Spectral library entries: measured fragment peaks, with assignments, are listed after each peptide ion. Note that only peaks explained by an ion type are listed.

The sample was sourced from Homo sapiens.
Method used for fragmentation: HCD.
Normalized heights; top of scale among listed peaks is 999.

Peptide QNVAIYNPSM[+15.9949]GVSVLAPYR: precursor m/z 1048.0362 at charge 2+
136.076	123	immonium Y
169.097	42	int AP
175.119	345	y1
214.118	219	int NV
225.098	237	b2-H2O
226.081	212	b2-NH3
243.108	745	b2
284.195	41	int VAI
285.156	232	int NVA
314.183	48	a3
324.167	229	b3-H2O
325.150	774	b3-NH3
342.177	659	b3
391.197	42	int IYN
395.204	423	b4-H2O
396.187	945	b4-NH3
398.238	48	int NVAI
413.214	679	b4
435.235	722	y3
481.277	178	y9 2+
488.216	146	int PSM[+15.9949]GV
498.303	95	a5
506.272	445	y4
508.288	175	b5-H2O
509.269	310	b5-NH3
526.297	218	b5
619.355	242	y5
646.834	117	y12 2+
672.331	108	b6-NH3
689.364	50	b6
718.423	102	y6
785.384	99	y14 2+
786.382	116	b7-NH3
805.453	230	y7
961.543	265	y9
1039.531	54	precursor-NH3 2+
1108.574	43	y10
1228.670	784	y12-CH4SO
1292.665	999	y12
1342.709	402	y13-CH4SO
1406.706	450	y13
1505.777	566	y14-CH4SO
1569.775	485	y14
1618.863	145	y15-CH4SO
1682.845	159	y15
1689.885	147	y16-CH4SO
1753.896	58	y16
Match probability: 99%

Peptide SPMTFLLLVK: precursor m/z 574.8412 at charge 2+
120.080	366	immonium F
129.102	320	y1-H2O
130.086	226	y1-NH3
147.112	446	y1
157.096	999	a2
185.092	558	b2
185.164	427	int LV-CO
199.179	40	int LL-CO
201.105	282	int PM-CO
205.099	54	int MT-CO
213.159	92	int LV
227.175	73	int LL
229.099	176	int PM
233.094	58	int MT
246.180	259	y2
249.123	54	int TF
261.159	143	int FL
298.120	93	b3-H2O
312.133	37	int PMT-H2O
316.131	67	b3
330.145	44	int PMT
340.260	73	int LLL
359.264	208	y3
362.205	169	int TFL
374.242	83	int FLL
399.170	54	b4-H2O
417.178	63	b4
472.347	177	y4
475.290	303	int TFLL
493.248	54	int MTFL
522.321	60	y9-H2O 2+
531.322	167	y9 2+
585.431	144	y5
732.496	311	y6
790.414	53	b7
833.548	594	y7
964.586	379	y8
Match probability: 99%

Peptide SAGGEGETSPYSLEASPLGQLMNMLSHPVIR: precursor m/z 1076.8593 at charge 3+
131.081	136	a2
159.076	85	b2
175.118	291	y1
186.087	110	int AGG
216.097	121	b3
244.092	145	int GGE
348.154	237	int SPY
355.196	111	int SPLG
384.151	119	b5-H2O
396.224	161	int PLGQ
402.162	107	b5
484.323	999	y4
590.282	215	int PYSLE
621.384	301	y5
708.417	363	y6
758.299	171	b9-H2O
821.506	191	y7
853.465	275	y15 2+
896.985	129	y16 2+
952.546	172	y8
1066.583	458	y9
1197.621	414	y10
1218.135	83	y22-H2O 2+
1227.148	215	y22 2+
1310.704	380	y11
1495.773	296	y13
1608.880	122	y14
1705.914	966	y15
1792.958	380	y16
1864.008	194	y17
1993.063	132	y18
Match probability: 98%

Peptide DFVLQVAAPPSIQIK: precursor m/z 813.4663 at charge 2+
120.081	45	immonium F
129.102	42	y1-H2O
130.087	15	y1-NH3
143.117	12	int VA-CO
147.113	43	y1
171.113	15	int VA
173.129	16	int SI-CO
185.164	13	int VL-CO
200.139	16	int QV-CO
201.123	15	int SI
213.160	32	int VL
228.135	22	int QV
235.108	112	a2
242.150	171	int LQ
247.145	13	int FV
260.197	17	y2
263.103	367	b2
282.145	21	int PPS
299.173	12	int QVA
329.184	12	int SIQ
334.177	13	a3
341.220	81	int VLQ
353.183	43	int APPS
362.171	427	b3
370.206	13	int QVAA
370.248	22	y3-H2O
371.228	17	y3-NH3
388.257	56	y3
395.229	38	int PPSI
426.235	15	int PSIQ
475.255	143	b4
501.340	17	y4
523.288	81	int PPSIQ
575.323	15	a5
603.316	64	b5
636.372	59	int PPSIQI
685.429	80	y6
702.382	70	b6
764.459	42	y7-H2O
773.427	69	b7
782.477	999	y7
844.457	41	b8
853.516	273	y8
924.552	434	y9
1023.618	181	y10
1134.649	55	y11-NH3
1151.687	73	y11
1264.767	18	y12
Match probability: 99%

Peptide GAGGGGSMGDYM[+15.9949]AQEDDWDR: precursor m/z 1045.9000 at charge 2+
175.119	912	y1
290.146	650	y2
357.151	89	b6
426.173	396	b7-H2O
444.185	89	b7
476.228	644	y3
557.210	347	b8-H2O
591.247	471	y4
706.276	414	y5
835.320	707	y6
945.359	102	y7-H2O
963.372	496	y7
1034.420	999	y8
1181.442	377	y9
1280.508	517	y10-CH4SO
1344.502	374	y10
1395.539	93	y11-CH4SO
1459.526	152	y11
1516.560	843	y12
1583.599	141	y13-CH4SO
1647.599	144	y13
Match probability: 99%

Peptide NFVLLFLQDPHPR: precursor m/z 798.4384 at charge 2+
120.081	66	immonium F
175.119	40	y1
185.165	35	int VL-CO
199.180	32	int LL-CO
213.160	44	int VL
219.149	16	int FV-CO
227.175	32	int LL
233.165	45	int LF-CO
234.124	376	a2
235.118	44	int PH
247.144	39	int FV
255.145	61	y2-NH3
261.160	42	int LF
262.119	436	b2
272.172	131	y2
326.243	27	int VLL
333.193	38	a3
343.178	35	b3-H2O
344.161	61	b3-NH3
360.228	27	int FVL
361.187	505	b3
374.243	16	int LLF
392.204	16	y3-NH3
457.245	27	b4-NH3
474.271	85	b4
489.257	51	y4-NH3
506.283	999	y4
587.356	34	b5
621.309	39	y5
749.370	86	y6
862.452	126	y7
992.499	16	y8-NH3
1009.522	274	y8
1122.606	211	y9
1235.691	165	y10
1334.761	48	y11
1335.757	56	y11 13C
Match probability: 99%